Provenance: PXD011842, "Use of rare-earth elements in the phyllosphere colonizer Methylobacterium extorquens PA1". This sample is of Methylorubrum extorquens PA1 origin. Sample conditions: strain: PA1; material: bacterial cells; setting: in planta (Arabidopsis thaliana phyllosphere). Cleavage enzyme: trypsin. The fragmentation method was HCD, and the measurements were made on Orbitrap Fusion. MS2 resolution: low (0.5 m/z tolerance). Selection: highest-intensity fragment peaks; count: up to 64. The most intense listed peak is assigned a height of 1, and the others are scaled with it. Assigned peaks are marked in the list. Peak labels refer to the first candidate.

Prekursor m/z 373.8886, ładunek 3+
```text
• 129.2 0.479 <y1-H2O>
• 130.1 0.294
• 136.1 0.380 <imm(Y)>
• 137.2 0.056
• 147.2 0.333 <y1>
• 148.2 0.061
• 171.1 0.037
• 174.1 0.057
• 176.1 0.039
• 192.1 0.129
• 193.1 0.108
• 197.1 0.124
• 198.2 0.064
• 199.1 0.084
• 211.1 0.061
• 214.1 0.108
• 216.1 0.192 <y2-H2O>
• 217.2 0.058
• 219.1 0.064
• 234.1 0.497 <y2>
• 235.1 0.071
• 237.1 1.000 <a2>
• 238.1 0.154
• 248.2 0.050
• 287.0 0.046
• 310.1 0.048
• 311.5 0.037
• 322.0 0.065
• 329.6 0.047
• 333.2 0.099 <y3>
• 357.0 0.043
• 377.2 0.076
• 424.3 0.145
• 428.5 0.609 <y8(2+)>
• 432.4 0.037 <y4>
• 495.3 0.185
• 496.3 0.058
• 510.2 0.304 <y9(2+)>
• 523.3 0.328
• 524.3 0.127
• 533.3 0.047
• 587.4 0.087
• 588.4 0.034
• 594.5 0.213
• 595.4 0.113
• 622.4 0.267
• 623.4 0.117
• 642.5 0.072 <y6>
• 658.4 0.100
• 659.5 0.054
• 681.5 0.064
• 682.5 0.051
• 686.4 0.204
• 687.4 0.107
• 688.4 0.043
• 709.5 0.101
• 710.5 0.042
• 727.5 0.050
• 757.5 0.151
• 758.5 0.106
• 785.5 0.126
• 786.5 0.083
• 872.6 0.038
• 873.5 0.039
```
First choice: TYGRPLVVSK, very high, 99%
Mods: none
Chemical formula: C51H86N14O14
Error: -0.7 ppm
Backbone bonds with an ion: 7 of 9
Residues the ladder does not order: G3-R4, P5-L6